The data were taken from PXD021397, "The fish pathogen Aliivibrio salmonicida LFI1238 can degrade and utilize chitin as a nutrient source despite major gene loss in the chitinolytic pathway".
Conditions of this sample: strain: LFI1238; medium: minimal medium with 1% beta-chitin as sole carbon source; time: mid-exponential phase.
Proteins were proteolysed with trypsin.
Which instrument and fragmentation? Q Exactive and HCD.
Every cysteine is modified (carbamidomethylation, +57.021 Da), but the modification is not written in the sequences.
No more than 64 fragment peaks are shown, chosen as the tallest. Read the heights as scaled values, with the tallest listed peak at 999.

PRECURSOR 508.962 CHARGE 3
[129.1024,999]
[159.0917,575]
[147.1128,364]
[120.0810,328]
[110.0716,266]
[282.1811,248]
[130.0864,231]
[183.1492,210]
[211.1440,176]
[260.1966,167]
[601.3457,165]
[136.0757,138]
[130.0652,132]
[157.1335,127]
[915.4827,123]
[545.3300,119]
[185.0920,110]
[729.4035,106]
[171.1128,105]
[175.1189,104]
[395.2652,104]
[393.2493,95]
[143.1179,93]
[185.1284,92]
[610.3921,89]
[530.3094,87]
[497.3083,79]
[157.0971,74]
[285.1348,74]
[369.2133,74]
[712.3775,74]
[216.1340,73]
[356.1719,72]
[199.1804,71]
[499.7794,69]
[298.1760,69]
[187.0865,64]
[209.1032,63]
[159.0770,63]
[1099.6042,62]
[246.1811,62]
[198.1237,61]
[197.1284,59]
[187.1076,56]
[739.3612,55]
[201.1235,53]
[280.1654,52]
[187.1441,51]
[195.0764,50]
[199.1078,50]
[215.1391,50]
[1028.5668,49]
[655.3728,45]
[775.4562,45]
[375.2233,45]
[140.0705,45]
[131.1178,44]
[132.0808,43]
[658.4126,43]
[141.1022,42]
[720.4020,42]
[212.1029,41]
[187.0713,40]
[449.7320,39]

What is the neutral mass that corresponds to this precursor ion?
By the relation M = (m/z − 1.00728) × 3, M is 1523.864 Da.

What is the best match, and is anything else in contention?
{"KSPLALWQAHFVK": "near certain, 99%"}

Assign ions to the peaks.
* 110.0716 = imm. H
* 120.0810 = imm. F
* 129.1024 = y1-H2O
* 130.0864 = y1-NH3
* 147.1128 = y1
* 157.0971 = b3^2+
* 157.1335 = int. LA-CO
* 159.0917 = imm. W
* 183.1492 = int. PL-CO
* 185.0920 = int. SP
* 185.1284 = int. LA
* 197.1284 = y3^2+
* 198.1237 = b2-H2O
* 199.1078 = b2-NH3
* 209.1032 = int. AH
* 211.1440 = int. PL
* 216.1340 = b2
* 246.1811 = y2
* 280.1654 = int. SPL-H2O
* 282.1811 = int. PLA
* 285.1348 = int. HF
* 298.1760 = int. SPL
* 356.1719 = int. AHF
* 369.2133 = int. SPLA
* 393.2493 = y3
* 395.2652 = int. PLAL
* 449.7320 = y7-NH3^2+
* 497.3083 = b5
* 530.3094 = y4
* 601.3457 = y5
* 610.3921 = b6
* 655.3728 = y11^2+
* 712.3775 = y6-NH3
* 729.4035 = y6
* 915.4827 = y7
* 1028.5668 = y8
* 1099.6042 = y9

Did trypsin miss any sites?
The chain stayed uncut after K1, which makes 1.

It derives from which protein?
Porphobilinogen deaminase (hemC, B6EPK1), residues 13 to 25.

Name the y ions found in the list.
y1, y2, y3, y4, y5, y6, y7, y8, y9 and y11.